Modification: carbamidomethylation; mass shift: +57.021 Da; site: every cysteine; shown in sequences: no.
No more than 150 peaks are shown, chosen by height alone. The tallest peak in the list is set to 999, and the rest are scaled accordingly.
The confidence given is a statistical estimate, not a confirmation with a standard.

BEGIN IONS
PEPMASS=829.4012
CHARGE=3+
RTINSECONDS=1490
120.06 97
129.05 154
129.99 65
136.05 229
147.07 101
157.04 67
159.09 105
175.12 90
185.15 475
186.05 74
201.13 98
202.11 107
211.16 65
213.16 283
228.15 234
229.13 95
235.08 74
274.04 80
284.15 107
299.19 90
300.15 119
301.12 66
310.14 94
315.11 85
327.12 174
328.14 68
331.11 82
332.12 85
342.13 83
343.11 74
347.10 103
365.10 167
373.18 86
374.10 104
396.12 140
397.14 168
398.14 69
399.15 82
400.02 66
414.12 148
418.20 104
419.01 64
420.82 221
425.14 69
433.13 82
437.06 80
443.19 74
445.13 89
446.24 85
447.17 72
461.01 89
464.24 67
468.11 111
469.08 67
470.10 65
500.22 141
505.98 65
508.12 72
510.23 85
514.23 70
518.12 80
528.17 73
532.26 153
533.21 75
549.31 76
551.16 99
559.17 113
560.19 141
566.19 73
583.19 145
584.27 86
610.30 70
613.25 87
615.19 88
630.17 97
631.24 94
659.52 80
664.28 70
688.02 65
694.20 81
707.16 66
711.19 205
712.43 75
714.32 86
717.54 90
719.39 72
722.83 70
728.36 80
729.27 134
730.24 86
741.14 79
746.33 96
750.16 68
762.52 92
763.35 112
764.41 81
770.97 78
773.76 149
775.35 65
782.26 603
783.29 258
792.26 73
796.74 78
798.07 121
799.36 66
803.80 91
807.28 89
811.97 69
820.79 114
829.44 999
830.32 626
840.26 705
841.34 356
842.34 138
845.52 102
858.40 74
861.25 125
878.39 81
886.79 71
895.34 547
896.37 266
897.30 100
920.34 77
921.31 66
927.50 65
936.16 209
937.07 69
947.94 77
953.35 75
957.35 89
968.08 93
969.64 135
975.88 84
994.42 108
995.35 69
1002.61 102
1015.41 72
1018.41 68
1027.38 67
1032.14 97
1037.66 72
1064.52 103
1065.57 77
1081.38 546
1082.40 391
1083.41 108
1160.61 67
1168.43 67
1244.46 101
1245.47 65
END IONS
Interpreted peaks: y1 +R (175.12); y3 +HM (443.19); y4 +G (500.22); y5 +D (615.19); y7 +PQ (840.26); y7++ (420.82); y8 +I (953.35); y10 +NT (1168.43); y18++ (1037.66); b2 +IN (228.15); b3 +N (342.13); b8 (920.34); Imm-F (120.06); y7 M+1 (841.34)
Plausible peptides:
1. INNACFEAVVVTNTIPQDGHMR [high, 90%]
Mass error: -1.0 ppm
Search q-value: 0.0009

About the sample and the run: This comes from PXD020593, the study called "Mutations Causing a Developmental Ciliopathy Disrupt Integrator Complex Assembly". Species in the dataset: Drosophila melanogaster and Homo sapiens. The sample: strain: S2. Digest: trypsin. Acquisition instrument: Orbitrap Fusion. Expect fragment mass errors of up to 0.5 m/z.